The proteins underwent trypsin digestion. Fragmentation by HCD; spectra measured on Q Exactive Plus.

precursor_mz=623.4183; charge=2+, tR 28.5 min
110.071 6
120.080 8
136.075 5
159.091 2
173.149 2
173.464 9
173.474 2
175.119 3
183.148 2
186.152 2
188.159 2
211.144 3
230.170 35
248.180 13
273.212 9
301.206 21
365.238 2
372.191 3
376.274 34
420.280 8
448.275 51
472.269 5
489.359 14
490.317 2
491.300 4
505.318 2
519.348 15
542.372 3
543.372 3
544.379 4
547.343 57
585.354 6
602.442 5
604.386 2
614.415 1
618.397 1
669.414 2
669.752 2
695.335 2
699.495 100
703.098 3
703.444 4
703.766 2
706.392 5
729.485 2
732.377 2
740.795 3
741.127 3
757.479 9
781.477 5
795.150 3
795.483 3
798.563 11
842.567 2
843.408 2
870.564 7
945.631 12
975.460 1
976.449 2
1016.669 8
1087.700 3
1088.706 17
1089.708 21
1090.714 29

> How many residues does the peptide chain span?
7 residues.

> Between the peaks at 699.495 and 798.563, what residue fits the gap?
Observed 99.068, residue mass 99.068, matched to valine (V).

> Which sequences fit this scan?
[TMT6plex]-AFVPLIK[TMT6plex]
How sure: fairly high
Could also be: [TMT6plex]-AFVPIIK[TMT6plex] [very low]

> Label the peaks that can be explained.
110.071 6 ?
120.080 8 immonium F
136.075 5 ?
159.091 2 ?
173.149 2 ?
173.464 9 ?
173.474 2 ?
175.119 3 ?
183.148 2 int(PL-CO)
186.152 2 ?
188.159 2 ?
211.144 3 int(PL)
230.170 35 cleaved tag
248.180 13 ?
273.212 9 a1+
301.206 21 b1+
365.238 2 ?
372.191 3 ?
376.274 34 y1+
420.280 8 a2+
448.275 51 b2+
472.269 5 ?
489.359 14 y2+
490.317 2 ?
491.300 4 ?
505.318 2 ?
519.348 15 a3+
542.372 3 ?
543.372 3 ?
544.379 4 ?
547.343 57 b3+
585.354 6 ?
602.442 5 y3+
604.386 2 ?
614.415 1 precursor-H2O++
618.397 1 ?
669.414 2 ?
669.752 2 ?
695.335 2 ?
699.495 100 y4+
703.098 3 ?
703.444 4 ?
703.766 2 ?
706.392 5 ?
729.485 2 a5+
732.377 2 ?
740.795 3 ?
741.127 3 ?
757.479 9 b5+
781.477 5 ?
795.150 3 ?
795.483 3 ?
798.563 11 y5+
842.567 2 a6+
843.408 2 ?
870.564 7 b6+
945.631 12 y6+
975.460 1 ?
976.449 2 ?
1016.669 8 ?
1087.700 3 ?
1088.706 17 ?
1089.708 21 ?
1090.714 29 ?